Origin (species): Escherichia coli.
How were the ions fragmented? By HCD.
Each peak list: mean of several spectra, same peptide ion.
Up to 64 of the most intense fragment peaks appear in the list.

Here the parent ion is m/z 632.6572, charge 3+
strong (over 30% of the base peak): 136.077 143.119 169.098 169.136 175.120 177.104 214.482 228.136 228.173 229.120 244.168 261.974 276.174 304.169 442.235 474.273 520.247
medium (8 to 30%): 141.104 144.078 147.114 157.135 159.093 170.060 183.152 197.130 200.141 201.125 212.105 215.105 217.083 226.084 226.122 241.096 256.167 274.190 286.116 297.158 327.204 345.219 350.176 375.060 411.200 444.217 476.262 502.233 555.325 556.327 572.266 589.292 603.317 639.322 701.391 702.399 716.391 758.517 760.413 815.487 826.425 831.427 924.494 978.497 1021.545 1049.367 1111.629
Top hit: [Carbamidomethyl]-FVTDLNQPVSVYMTPK
Match confidence: 99%
Protein's organism: Escherichia coli | Residues the ladder does not order: F1-V2, T3-D4, L5-Q7, V9-V11
Marked peaks: Y immonium 136.077 | y1 147.114 | a1 177.104 | y2 244.168 | a2 276.174 | b2 304.169 | y3-H2O 327.204 | y3 345.219 | internal SVY 350.176 | internal TDLN 444.217 | y4 476.262 | b4-H2O 502.233 | b4 520.247 | y5 639.322 | y8 924.494 | y9 1021.545